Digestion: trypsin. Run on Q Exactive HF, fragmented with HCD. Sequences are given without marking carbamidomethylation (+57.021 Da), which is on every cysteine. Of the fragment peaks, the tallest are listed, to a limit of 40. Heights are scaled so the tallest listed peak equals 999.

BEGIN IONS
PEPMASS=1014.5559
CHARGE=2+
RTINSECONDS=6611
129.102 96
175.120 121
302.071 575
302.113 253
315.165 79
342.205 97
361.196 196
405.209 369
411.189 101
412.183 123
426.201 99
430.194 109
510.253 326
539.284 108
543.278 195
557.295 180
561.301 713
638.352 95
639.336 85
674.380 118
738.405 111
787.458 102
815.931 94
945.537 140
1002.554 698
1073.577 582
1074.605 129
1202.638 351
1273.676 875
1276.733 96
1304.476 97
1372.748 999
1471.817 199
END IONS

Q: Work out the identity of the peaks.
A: y1 +R (175.120) | y3 +TE (405.209) | y5 +GV (561.301) | y6 +I (674.380) | y7 +L (787.458) | y9 +SA (945.537) | y10 +G (1002.554) | y11 +A (1073.577) | y12 +E (1202.638) | y13 +A (1273.676) | y14 +V (1372.748) | y15 +V (1471.817) | b3 +IID (342.205) | b5 +NT (557.295) | b5-H2O (539.284) | b6-H2O (638.352) | b6-NH3 (639.336) | b7-NH3 (738.405) | NTV internal (315.165) | DNTV internal (430.194)

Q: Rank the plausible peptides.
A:
  IIDNTVVAEAGSALIGVTER 99%

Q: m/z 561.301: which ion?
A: The identity of the m/z 561.301 peak is y5: the last 5 residues (GVTER), charge 1+.

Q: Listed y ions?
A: y1, y3, y5, y6, y7, y9, y10, y11, y12, y13, y14 and y15.

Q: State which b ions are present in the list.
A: b3 and b5.

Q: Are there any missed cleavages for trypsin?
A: No missed sites.